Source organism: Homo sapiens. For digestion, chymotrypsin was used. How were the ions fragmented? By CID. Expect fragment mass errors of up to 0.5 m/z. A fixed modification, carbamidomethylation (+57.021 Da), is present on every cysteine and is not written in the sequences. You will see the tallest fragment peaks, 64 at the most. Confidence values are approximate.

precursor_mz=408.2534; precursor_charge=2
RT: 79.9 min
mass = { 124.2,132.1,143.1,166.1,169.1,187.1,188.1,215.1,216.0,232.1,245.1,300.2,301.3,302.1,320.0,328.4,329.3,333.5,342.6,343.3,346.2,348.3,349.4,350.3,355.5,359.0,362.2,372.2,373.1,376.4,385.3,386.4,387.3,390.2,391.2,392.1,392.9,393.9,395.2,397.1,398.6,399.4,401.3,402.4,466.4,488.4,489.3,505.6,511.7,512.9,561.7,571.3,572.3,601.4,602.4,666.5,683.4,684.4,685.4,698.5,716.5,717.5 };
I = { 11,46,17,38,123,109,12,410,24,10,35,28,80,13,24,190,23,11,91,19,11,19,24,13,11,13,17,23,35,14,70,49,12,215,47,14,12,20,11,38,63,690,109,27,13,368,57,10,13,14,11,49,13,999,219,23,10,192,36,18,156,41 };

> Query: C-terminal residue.
L/I (leucine or isoleucine).

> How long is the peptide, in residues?
It has 7 residues.

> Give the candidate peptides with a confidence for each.
VDLSRIL [99%]

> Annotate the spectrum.
132.1  y1
245.1  y2
401.3  y3
488.4  y4
601.4  y5
301.3  y5^2+
716.5  y6
215.1  b2
328.4  b3
571.3  b5
684.4  b6
397.1  b4-18
666.5  b6-18
187.1  a2
300.2  a3
399.4  prec-18^2+
402.4  y3 M+1
489.3  y4 M+1
572.3  b5 M+1
602.4  y5 M+1
685.4  b6 M+1
717.5  y6 M+1

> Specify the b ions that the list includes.
b2, b3, b5 and b6.